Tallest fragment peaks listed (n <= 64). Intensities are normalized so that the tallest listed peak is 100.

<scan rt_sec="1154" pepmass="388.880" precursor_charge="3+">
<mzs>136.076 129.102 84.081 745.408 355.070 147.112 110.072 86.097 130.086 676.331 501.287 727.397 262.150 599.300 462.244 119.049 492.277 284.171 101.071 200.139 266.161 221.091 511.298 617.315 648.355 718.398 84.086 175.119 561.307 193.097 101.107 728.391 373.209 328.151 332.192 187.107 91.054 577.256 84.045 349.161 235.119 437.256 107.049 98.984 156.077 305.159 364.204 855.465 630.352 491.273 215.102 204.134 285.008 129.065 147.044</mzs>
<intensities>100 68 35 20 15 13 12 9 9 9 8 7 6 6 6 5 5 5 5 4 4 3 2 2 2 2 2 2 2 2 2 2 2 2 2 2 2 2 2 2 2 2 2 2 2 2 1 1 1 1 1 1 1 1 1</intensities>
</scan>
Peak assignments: 147.112: y1 +K, 284.171: y2 +H, 511.298: y4 +NI, 648.355: y5 +H, 745.408: y6 +P, 373.209: y6++, 437.256: y7++ +K, 501.287: y9++ +GA, 221.091: b2 +YG, 129.102: y1-H2O, 130.086: y1-NH3, 266.161: y2-H2O, 193.097: a2, 101.071: internal-GA-CO, 129.065: internal-GA, 200.139: internal-AK, 235.119: internal-PH, 349.161: internal-PHN, 462.244: internal-PHNI, 599.300: internal-PHNIH, 84.081: immonium K-NH3, 86.097: immonium L/I, 101.107: immonium K, 110.072: immonium H, 136.076: immonium Y
Shortlist:
1. YGAKPHNIHK: 0.99
Matched intensity: 78%
Bond coverage: 8 of 9
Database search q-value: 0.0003
Taxon: Saccharomyces cerevisiae
Measured neutral mass: 1163.618 Da
Residues the ladder does not order: N7-I8

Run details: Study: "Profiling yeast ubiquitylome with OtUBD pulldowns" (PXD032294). Sample origin: Saccharomyces cerevisiae. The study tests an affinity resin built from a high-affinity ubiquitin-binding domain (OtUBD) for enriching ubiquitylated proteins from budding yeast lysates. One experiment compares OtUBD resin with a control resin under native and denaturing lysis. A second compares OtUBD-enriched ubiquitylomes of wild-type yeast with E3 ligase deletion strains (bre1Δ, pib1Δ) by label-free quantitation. Yeast grown in YPD to mid-log phase and lysed by cryogrinding with NEM. Lysate was native or urea-denatured, then pulled down with OtUBD or control resin and eluted with glycine pH 2.5. Proteins were MMTS-alkylated, trypsin-digested and analysed by LC-MS/MS on a Q Exactive. Sample details: material: whole cell lysate, affinity pulldown eluate; medium: YPD; time: mid-exponential phase. Protein cleavage by trypsin. These spectra were measured on Q Exactive.